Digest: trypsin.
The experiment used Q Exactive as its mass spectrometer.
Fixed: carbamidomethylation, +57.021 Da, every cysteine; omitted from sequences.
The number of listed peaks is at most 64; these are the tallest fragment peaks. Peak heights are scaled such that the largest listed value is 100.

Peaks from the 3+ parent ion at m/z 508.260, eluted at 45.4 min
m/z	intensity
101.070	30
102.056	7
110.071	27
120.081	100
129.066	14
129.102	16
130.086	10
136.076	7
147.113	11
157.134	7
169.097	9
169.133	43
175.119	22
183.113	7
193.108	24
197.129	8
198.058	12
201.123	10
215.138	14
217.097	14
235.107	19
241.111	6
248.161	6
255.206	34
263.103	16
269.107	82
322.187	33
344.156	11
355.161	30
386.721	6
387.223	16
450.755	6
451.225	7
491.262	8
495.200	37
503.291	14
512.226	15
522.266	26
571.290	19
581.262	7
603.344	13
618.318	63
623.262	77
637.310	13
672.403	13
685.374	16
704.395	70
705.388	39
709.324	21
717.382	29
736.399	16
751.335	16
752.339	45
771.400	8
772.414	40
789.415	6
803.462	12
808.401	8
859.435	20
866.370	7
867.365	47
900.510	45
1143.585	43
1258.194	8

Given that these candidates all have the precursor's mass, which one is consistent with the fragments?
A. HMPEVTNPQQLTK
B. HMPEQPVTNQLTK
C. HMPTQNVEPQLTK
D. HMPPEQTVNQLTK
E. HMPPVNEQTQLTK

B: HMPEQPVTNQLTK. Matched b and y ions stand at 4 for A, 10 for B, 4 for C, 5 for D and 3 for E.

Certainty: 99%
Fragment assignments: imm(Q) 101.070; imm(E) 102.056; imm(H) 110.071; y1-18 129.102; y1-17 130.086; y1 147.113; a2 241.111; y2 248.161; b2 269.107; int TNQ 344.156; int PEQ 355.161; y8^2+ 450.755; b4 495.200; y5 603.344; b5 623.262; y6 704.395; y7 803.462; y8 900.510